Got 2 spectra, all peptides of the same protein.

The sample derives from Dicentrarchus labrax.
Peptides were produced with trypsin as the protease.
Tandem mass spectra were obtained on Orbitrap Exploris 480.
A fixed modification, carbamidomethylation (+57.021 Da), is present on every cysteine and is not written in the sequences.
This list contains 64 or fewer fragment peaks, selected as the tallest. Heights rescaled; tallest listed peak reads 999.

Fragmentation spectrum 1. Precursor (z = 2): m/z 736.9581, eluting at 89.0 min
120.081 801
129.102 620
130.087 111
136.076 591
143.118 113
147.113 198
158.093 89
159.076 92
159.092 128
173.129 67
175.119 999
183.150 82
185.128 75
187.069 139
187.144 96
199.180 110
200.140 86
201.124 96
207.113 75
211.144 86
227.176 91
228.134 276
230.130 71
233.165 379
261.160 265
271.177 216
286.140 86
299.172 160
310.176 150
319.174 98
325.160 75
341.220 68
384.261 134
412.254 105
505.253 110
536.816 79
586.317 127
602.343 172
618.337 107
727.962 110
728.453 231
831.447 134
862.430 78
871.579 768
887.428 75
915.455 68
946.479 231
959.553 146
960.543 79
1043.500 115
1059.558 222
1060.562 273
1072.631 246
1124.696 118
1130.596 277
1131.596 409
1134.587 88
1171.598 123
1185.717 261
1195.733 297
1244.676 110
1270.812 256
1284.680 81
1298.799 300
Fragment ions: 175.119: y1, 871.579: y7, 261.160: b2, 602.343: b5, 959.553: b8, 1072.631: b9, 536.816: b9 2+, 1185.717: b10, 1298.799: b11, 158.093: y1-NH3, 271.177: y2-NH3, 384.261: y3-NH3, 1124.696: y9-NH3, 1195.733: y10-NH3, 233.165: a2, 1270.812: a11, 727.962: prec-H2O 2+, 728.453: prec-NH3 2+, 185.128: internal-LA, 199.180: internal-LL-CO, 227.176: internal-LL, 299.172: internal-LAN, 120.081: immonium F
First choice: FLANRPFLLLIR (prob. 99%)

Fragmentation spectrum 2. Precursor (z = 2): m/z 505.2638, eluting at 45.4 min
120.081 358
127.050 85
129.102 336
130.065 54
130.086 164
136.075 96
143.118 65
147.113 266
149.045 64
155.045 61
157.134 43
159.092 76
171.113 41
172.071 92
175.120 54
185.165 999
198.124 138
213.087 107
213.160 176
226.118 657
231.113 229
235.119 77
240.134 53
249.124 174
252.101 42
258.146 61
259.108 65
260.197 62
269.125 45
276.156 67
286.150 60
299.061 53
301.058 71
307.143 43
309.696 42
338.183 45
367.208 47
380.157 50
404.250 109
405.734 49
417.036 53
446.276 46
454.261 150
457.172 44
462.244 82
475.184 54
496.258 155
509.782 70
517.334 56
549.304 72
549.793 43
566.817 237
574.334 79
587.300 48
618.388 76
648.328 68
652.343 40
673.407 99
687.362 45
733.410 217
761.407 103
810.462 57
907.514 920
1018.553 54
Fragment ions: 147.113: y1, 276.156: y2, 404.250: y3, 517.334: y4, 618.388: y5, 309.696: y5 2+, 733.410: y6, 367.208: y6 2+, 129.102: y1-H2O, 130.086: y1-NH3, 258.146: y2-H2O, 259.108: b2-H2O, 475.184: b4-H2O, 249.124: a2, 496.258: prec-H2O 2+, 120.081: immonium F
First choice: EFDTIKEK (prob. 99%)

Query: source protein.
Antithrombin-III (serpinc1, A0A8P4GC31).

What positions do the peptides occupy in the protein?
EFDTIKEK (127-134), FLANRPFLLLIR (423-434).

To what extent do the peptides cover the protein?
20 of 453 amino acid residues (4%).